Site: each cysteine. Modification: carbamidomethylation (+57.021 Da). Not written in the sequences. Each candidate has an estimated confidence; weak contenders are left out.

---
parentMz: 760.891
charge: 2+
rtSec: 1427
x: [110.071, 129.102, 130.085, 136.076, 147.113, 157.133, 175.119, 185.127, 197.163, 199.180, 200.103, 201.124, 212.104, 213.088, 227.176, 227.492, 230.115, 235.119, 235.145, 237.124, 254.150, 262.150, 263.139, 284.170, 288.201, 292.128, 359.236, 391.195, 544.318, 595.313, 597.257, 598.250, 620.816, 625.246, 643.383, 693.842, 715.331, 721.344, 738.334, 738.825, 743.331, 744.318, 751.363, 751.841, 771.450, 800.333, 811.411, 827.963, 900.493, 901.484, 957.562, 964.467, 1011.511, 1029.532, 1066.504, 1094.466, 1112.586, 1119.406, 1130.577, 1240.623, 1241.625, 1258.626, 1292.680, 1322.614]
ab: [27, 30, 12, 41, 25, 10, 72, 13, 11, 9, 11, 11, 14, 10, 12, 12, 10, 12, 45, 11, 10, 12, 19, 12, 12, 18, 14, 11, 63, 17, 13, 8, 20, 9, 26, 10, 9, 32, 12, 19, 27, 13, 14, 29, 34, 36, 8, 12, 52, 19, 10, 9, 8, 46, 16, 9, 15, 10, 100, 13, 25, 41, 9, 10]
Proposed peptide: VYQTEEQVGQAIR
Posterior probability: 99%
PTMs: none
Molecular formula: C65H105N19O23
Calculated mass: 1519.7631 Da
Intensity explained: 56%
Bond coverage: 10 of 12
Precursor neutral mass: 1519.767 Da
Labelled peaks:
m/z 136.076: immonium Y
m/z 157.133: int AI-CO
m/z 175.119: y1
m/z 185.127: int AI
m/z 200.103: int QA
m/z 212.104: int QT-H2O
m/z 230.115: int QT
m/z 235.145: a2
m/z 263.139: b2
m/z 288.201: y2
m/z 292.128: int YQ
m/z 359.236: y3
m/z 391.195: b3
m/z 544.318: y5
m/z 620.816: y11-H2O++
m/z 643.383: y6
m/z 771.450: y7
m/z 900.493: y8
m/z 1011.511: y9-H2O
m/z 1029.532: y9
m/z 1112.586: y10-H2O
m/z 1130.577: y10
m/z 1240.623: y11-H2O
m/z 1241.625: y11-NH3
m/z 1258.626: y11

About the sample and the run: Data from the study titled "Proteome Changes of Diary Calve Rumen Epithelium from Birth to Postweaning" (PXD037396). The sample material stems from Bos taurus. Recorded for this sample: strain: Holstein; material: rumen epithelium. Proteins were cut into peptides with trypsin. Setup: Q Exactive HF, HCD.